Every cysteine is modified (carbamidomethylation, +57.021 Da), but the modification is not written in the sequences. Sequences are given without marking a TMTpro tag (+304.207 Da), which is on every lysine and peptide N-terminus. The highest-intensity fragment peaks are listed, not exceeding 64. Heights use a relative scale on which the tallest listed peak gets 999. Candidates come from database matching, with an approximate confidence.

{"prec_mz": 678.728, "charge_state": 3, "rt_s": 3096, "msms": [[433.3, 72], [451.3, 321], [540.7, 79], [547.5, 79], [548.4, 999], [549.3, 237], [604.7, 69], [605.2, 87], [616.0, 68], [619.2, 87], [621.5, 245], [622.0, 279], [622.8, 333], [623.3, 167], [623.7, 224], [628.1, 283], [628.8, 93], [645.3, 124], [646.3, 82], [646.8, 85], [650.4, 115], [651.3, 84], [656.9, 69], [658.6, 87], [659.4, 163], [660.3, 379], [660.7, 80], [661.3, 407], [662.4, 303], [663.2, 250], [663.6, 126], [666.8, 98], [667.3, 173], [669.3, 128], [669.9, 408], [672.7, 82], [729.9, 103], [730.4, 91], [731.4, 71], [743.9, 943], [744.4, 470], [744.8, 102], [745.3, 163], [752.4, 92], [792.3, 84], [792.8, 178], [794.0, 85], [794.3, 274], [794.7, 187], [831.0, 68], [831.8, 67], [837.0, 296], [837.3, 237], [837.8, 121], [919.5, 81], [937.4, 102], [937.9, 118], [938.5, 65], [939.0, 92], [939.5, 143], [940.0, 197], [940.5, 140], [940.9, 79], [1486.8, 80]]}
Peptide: ERETVPVELEPK
Conf.: fairly high, 90%
Mods: only the fixed ones
Monoisotopic mass: 2033.1654 Da
Bond coverage: 4 of 11
From protein: OTU domain-containing protein 4 (OTUD4, Q01804)
Position in protein: 971-982
Taxon: Homo sapiens
Precursor neutral mass: 2033.162 Da
Residues whose order the peaks leave open: E1-E3, T4-E8, L9-E10
Matched peaks:
y(2): 548.4
b(10)(2+): 743.9
y(3)-17: 660.3
b(8)(2+): 622.8
y(1): 451.3
y(2) isotope: 549.3
y(3)-18: 659.4
y(9)(2+): 658.6
y(5) or b(5): 919.5
b(10): 1486.8
y(1)-18: 433.3

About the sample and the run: The origin of the sample is Homo sapiens. Experimental condition: strain: Ramos; material: cells; extract: streptavidin enrichment of probe-labelled proteins (protein-directed ABPP); method: TMT multiplex, MS3, Orbitrap; multiplexed conditions: DMSO or competitors FWG-1A, FWG-1B, FWG-2A, FWG-2B (50 µM, 3 h) followed by alkyne probes FWG-3A, FWG-3B, FWG-4A, FWG-4B (10 µM, 1 h); fraction: 05. Proteins were proteolysed with trypsin. Ions fragmented via CID. Fragments were measured at unit resolution, so match them within 0.5 m/z.